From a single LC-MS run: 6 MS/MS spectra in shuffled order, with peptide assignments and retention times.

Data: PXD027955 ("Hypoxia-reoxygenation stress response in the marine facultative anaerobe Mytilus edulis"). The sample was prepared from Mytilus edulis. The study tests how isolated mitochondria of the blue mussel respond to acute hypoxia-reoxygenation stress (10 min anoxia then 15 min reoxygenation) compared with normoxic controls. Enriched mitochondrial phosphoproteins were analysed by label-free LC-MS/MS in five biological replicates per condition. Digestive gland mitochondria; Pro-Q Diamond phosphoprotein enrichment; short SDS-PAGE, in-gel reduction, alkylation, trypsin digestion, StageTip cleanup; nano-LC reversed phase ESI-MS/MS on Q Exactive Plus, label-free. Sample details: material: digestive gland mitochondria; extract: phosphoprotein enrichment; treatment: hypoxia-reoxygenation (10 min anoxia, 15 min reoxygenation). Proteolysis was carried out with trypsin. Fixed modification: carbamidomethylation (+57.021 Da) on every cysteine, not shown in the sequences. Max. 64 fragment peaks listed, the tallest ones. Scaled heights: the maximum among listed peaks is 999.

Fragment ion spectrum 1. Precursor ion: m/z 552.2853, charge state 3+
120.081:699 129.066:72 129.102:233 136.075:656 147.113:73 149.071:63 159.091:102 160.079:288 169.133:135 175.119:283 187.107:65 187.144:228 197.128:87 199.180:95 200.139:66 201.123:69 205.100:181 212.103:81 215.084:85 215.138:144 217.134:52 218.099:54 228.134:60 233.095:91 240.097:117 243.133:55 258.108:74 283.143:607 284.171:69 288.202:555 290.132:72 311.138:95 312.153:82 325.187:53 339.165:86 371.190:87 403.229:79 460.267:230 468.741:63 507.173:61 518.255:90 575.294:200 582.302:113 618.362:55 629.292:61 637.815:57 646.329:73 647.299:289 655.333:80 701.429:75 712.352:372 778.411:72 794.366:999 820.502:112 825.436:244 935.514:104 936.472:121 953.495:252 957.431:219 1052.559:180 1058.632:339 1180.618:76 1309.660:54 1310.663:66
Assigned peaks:
- y1, 175.119
- y3, 460.267
- y4, 575.294
- y5, 712.352
- y6, 825.436
- y7, 953.495
- y8, 1052.559
- y9, 1180.618
- y10, 1309.660
- y10(2+), 655.333
- b2, 233.095
- y7-17, 936.472
- y7-17(2+), 468.741
- y9-17(2+), 582.302
- y10-18(2+), 646.329
- b2-18, 215.084
- a2, 205.100
- internal-IEQ, 371.190
- imm(W), 159.091
- y10 13C, 1310.663
Sequence: MTIEQVQLHDWVR [0.99]
Eluted at 93.7 min

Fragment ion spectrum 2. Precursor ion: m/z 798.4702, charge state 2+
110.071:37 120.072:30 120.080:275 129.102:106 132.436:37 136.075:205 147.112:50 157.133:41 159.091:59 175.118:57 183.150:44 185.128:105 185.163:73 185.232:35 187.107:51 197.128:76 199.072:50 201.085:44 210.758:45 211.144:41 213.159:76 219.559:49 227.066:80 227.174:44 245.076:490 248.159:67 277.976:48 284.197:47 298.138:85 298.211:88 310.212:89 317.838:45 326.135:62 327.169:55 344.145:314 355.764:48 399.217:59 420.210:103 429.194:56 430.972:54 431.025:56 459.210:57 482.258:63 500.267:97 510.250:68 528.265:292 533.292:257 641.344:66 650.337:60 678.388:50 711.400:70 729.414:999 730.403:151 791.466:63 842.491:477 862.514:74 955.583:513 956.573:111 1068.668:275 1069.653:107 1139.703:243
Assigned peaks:
- y1, 147.112
- y2, 248.159
- y4, 420.210
- y5, 533.292
- y7, 729.414
- y8, 842.491
- y9, 955.583
- y10, 1068.668
- y11, 1139.703
- b2, 245.076
- b3, 344.145
- b5, 528.265
- b6, 641.344
- y1-18, 129.102
- y7-18, 711.400
- b2-18, 227.066
- b3-18, 326.135
- b5-18, 510.250
- a5, 500.267
- internal-LA-28, 157.133
- internal-LP-28, 183.150
- internal-LA, 185.128
- internal-VL-28, 185.163
- internal-PV, 197.128
- internal-LP, 211.144
- internal-VL, 213.159
- internal-II, 227.174
- internal-VLA, 284.197
- internal-LAI, 298.211
- internal-LPV, 310.212
- internal-PVLGD, 482.258
Sequence: EDVLAIILPVLGDTK [0.99]
Eluted at 152.4 min

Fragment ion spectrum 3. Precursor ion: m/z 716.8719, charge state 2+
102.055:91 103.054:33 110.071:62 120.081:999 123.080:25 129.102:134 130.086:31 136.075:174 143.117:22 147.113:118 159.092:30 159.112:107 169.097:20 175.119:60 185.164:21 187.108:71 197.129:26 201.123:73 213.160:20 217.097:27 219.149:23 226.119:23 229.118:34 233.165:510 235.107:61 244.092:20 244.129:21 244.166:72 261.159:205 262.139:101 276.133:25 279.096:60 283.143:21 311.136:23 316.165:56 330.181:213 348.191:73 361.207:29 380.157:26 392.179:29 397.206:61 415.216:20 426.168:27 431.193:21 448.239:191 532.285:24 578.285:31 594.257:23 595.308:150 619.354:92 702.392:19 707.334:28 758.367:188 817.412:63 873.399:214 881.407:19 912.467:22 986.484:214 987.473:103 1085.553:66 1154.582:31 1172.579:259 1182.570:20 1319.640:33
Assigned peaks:
- y1, 147.113
- y2, 262.139
- y3, 361.207
- y4, 448.239
- y5, 595.308
- y6, 758.367
- y7, 873.399
- y8, 986.484
- y9, 1085.553
- y10, 1172.579
- y11, 1319.640
- b2, 261.159
- b3, 348.191
- y1-18, 129.102
- y1-17, 130.086
- y2-18, 244.129
- y5-17, 578.285
- y10-18, 1154.582
- b3-18, 330.181
- a2, 233.165
- internal-SV-28, 159.112
- internal-SV-18, 169.097
- internal-VL-28, 185.164
- internal-SV, 187.108
- internal-LD-28, 201.123
- internal-VL, 213.160
- internal-FS-18, 217.097
- internal-LD, 229.118
- internal-FS, 235.107
- internal-DY, 279.096
- internal-YF-28, 283.143
- internal-YF, 311.136
- internal-LDY, 392.179
- internal-SVLD, 415.216
- internal-DYF, 426.168
- imm(F), 120.081
- imm(Y), 136.075
Sequence: LFSVLDYFSVDK [0.99]
Eluted at 147.5 min

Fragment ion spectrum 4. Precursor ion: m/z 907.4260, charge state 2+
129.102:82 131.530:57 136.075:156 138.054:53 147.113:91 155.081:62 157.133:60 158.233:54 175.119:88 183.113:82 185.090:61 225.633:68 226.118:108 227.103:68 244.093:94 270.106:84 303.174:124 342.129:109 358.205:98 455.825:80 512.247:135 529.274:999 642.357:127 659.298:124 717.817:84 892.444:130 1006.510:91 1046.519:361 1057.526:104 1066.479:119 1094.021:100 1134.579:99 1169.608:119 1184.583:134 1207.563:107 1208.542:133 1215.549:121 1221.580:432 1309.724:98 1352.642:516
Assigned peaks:
- y1, 175.119
- y2, 303.174
- y4, 529.274
- y5, 642.357
- y7, 892.444
- y8, 1006.510
- y10, 1221.580
- y11, 1352.642
- y4-17, 512.247
- internal-PE, 227.103
- imm(Y), 136.075
Sequence: FSNLMSQNSYIPEQR [0.90]
Eluted at 85.3 min

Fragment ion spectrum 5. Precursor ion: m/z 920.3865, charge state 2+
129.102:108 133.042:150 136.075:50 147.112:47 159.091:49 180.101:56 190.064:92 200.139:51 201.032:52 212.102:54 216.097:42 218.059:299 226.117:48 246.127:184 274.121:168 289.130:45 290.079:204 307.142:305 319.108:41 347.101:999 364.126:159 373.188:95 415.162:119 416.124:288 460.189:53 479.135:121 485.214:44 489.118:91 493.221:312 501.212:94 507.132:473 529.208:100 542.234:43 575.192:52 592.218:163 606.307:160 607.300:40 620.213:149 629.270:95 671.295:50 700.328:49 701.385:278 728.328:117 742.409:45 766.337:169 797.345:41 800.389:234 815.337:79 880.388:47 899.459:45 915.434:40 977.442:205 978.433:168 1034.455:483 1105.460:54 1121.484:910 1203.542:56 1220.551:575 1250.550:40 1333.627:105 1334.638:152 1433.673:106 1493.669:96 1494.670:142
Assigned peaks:
- y1, 147.112
- y2, 307.142
- y3, 493.221
- y4, 606.307
- y5, 766.337
- y6, 880.388
- y7, 977.442
- y8, 1034.455
- y9, 1121.484
- y10, 1220.551
- y11, 1333.627
- y12, 1493.669
- b2, 218.059
- b3, 347.101
- b4, 507.132
- b5, 620.213
- y1-18, 129.102
- y2-18, 289.130
- b4-18, 489.118
- a1, 133.042
- a2, 190.064
- a3, 319.108
- a4, 479.135
- a5, 592.218
- internal-PN, 212.102
- internal-CI-28, 246.127
- internal-CI, 274.121
- internal-EC, 290.079
- internal-CIV, 373.188
- internal-PNCL, 485.214
- internal-PNCLW, 671.295
- imm(W), 159.091
- y11 13C, 1334.638
- y12 13C, 1494.670
Sequence: CGECIVSGPNCLWCK [0.99]
Eluted at 89.2 min

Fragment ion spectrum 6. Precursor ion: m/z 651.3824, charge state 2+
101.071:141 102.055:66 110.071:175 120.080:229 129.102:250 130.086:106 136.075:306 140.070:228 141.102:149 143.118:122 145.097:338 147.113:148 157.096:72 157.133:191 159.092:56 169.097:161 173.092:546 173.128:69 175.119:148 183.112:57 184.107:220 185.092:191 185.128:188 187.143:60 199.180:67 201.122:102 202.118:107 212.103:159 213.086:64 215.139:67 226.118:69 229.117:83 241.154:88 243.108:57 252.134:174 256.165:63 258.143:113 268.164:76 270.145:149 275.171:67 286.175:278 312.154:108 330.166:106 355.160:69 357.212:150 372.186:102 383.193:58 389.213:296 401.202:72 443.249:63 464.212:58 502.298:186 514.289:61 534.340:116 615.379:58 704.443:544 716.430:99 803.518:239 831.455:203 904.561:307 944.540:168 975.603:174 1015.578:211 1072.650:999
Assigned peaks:
- y1, 175.119
- y4, 534.340
- y6, 704.443
- y7, 803.518
- y8, 904.561
- y9, 975.603
- y10, 1072.650
- b2-18, 212.103
- b2-17, 213.086
- a1, 101.071
- a2, 202.118
- internal-TPA-18, 252.134
- internal-TVG, 258.143
- internal-TPA, 270.145
- imm(F), 120.080
Sequence: QTPATVGILVFR [0.99]
Probable co-eluting peptide: TAIAIDTIINQK (2+), giving y1 147.113, b2 173.092, y2 275.171, b3 286.175, b4 357.212, y3 389.213, y4 502.298, y5 615.379, y6 716.430, y7 831.455, y8 944.540, y9 1015.578
Eluted at 97.9 min